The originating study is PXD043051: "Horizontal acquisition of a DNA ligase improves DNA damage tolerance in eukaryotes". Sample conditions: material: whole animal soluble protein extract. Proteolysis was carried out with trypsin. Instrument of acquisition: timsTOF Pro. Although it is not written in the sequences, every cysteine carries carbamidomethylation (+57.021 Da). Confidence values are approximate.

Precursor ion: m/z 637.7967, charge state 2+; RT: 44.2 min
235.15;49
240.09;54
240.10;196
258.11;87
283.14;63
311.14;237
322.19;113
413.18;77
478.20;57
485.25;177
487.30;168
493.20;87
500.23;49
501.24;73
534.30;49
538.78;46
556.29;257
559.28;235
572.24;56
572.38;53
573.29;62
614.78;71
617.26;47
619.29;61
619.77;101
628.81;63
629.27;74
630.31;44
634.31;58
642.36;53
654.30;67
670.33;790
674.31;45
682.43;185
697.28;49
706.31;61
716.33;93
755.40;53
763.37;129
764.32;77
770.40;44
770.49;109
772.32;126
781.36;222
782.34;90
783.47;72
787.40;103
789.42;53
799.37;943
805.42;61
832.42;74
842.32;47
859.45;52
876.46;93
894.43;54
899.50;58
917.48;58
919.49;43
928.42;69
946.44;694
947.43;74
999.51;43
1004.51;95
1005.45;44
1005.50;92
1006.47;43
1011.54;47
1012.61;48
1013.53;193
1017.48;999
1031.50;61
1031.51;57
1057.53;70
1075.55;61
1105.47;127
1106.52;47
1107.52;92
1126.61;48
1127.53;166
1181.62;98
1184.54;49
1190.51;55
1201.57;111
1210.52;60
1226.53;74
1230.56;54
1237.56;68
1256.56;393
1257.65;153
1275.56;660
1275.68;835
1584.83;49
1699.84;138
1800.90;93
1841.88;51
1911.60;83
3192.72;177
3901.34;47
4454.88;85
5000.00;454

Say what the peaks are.
b(2)-H2O: 240.10
b(2): 258.11
b(3)-H2O: 311.14
y(2): 322.19
int ENAY: 478.20
y(3): 485.25
y(8)-H2O++: 500.23
y(4): 556.29
y(5): 670.33
b(7)-H2O: 772.32
y(6)-H2O: 781.36
y(6): 799.37
y(7): 946.44
y(8): 1017.48
y(9)-H2O: 1127.53

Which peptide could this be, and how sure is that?
EQAFENAYFR
Confidence in the match: firm
Could also be: n/a